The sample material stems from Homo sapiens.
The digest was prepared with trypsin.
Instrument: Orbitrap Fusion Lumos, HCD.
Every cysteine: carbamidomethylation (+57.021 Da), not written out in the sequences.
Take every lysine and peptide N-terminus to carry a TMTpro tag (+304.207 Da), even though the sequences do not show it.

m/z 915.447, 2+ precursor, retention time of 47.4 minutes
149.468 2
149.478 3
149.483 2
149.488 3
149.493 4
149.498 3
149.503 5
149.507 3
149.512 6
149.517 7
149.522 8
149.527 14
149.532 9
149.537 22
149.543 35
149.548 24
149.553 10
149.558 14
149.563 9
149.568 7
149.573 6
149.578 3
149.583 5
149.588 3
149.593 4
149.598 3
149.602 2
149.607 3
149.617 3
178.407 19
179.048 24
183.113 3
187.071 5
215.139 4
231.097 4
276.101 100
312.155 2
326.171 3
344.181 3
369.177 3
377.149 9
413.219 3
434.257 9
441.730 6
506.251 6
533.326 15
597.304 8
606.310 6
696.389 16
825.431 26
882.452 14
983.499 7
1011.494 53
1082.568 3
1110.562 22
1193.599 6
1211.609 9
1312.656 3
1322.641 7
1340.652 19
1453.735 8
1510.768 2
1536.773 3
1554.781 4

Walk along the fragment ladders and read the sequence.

With m/z 915.447 and charge 2+, the precursor has a neutral mass of 1828.879 Da.

y series, C-terminal end first, starting from the mass of water plus a proton (19.018):
y1 179.048: +160.030 = C(+57.02)
y2 276.101: +97.053 = P
y3 377.149: +101.048 = T
From the final y ion to the whole peptide (MH+): 1452.74 = a gap, left open

The b ions, taken from the N-terminus, build up from a proton (1.007):
b1 434.257: +433.250 = E with the terminal +304.21
b2 533.326: +99.069 = V
b3 696.389: +163.063 = Y
b4 825.431: +129.042 = E
b5 882.452: +57.021 = G
b6 1011.494: +129.042 = E
b7 1110.562: +99.068 = V
b8 1211.609: +101.047 = T
b9 1340.652: +129.043 = E
b10 1453.735: +113.083 = L/I
b11 1554.781: +101.046 = T
End of the b ladder to MH+ - H2O: 257.10 = a gap (could be C(+57.02) + P, or E + Q, in either order)

Calculated mass 1828.873 Da; matched peptide EVYEGEVTELTPC. Note that the steps do not separate L from I.

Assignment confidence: very high
Fragment ions: 276.10 [y2+]; 1011.49 [b6+]; 825.43 [b4+]; 179.05 [y1+]; 1110.56 [b7+]; 1340.65 [b9+]; 696.39 [b3+]; 533.33 [b2+]; 882.45 [b5+]; 434.26 [b1+]; 1211.61 [b8+]; 377.15 [y3+]; 1453.74 [b10+]; 1322.64 [b9-H2O+]; 983.50 [a6+]; 1193.60 [b8-H2O+]; 187.07 [int(EG)]; 1554.78 [b11+]; 231.10 [int(TE)]; 215.14 [int(LT)]; 1312.66 [a9+]; 326.17 [int(TEL-H2O)]; 1536.77 [b11-H2O+]; 344.18 [int(TEL)]; 1082.57 [a7+]